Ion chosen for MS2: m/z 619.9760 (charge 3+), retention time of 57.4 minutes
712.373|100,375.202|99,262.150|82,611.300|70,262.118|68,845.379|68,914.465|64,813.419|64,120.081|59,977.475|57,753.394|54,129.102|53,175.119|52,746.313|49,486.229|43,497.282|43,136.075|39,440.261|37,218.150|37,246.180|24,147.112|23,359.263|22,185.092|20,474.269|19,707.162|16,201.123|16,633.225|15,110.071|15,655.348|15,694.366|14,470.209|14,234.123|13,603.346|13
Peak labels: 175.12 -> y_1 +R, 440.26 -> y_4 +PAP, 497.28 -> y_5 +G, 655.35 -> y_7 +GT, 712.37 -> y_8 +G, 813.42 -> y_9 +T, 914.47 -> y_10 +T, 633.23 -> b_5, 746.31 -> b_6 +L, 845.38 -> b_7 +V, 694.37 -> y_8-H2O
Hits:
* DKNC(cam)DLVVTTGGTGPAPR, secure, 99%
Mods: carbamidomethylation on C4
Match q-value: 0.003
Measured neutral mass: 1856.906 Da
Residues the ladder does not order: D1-D5, G12-T13, P15-P17

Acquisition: Proteolysis: trypsin.